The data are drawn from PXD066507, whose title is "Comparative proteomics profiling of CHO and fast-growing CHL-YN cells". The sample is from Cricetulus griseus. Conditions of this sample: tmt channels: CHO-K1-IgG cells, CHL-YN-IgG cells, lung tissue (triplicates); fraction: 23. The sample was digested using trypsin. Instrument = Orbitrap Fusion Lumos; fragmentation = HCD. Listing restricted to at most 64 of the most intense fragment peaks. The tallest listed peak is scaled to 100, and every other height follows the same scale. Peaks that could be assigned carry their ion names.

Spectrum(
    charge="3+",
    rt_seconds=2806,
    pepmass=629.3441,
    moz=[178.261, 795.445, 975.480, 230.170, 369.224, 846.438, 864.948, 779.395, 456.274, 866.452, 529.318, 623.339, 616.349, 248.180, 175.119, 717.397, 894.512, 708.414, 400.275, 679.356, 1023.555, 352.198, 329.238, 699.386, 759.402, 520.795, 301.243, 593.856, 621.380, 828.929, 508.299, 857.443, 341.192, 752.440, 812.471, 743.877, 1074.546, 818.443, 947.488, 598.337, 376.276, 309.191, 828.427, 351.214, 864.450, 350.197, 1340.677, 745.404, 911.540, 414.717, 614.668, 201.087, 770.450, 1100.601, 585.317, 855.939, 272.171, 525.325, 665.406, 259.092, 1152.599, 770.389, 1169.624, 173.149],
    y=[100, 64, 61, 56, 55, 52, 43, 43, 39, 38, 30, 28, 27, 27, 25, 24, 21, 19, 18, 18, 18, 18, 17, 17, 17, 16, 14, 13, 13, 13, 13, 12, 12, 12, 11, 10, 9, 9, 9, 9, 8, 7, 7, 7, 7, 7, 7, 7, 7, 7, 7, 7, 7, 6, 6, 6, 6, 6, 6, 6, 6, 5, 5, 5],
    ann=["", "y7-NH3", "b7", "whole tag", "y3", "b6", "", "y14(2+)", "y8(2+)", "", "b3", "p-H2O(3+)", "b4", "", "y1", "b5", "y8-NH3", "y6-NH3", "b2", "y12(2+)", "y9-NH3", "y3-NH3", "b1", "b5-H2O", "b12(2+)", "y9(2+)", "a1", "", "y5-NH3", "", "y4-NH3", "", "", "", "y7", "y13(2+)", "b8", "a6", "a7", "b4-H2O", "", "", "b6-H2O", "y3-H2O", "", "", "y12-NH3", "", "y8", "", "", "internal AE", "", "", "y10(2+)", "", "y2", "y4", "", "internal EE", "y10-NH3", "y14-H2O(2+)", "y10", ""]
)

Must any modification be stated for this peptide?
Reportable modification: yes; a TMT 6/10/11-plex tag on the N-terminus.

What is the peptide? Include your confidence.
(tmt)-VAESTEEVSSLRPPR
Confidence in the match: very strong, 99%
Also possible: none

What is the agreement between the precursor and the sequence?
With a calculated m/z of 629.3442, the error comes to -0.2 ppm.

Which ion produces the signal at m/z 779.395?
m/z: 779.395 | Ion: y14(2+) | Description: the last 14 residues (AESTEEVSSLRPPR), charge 2+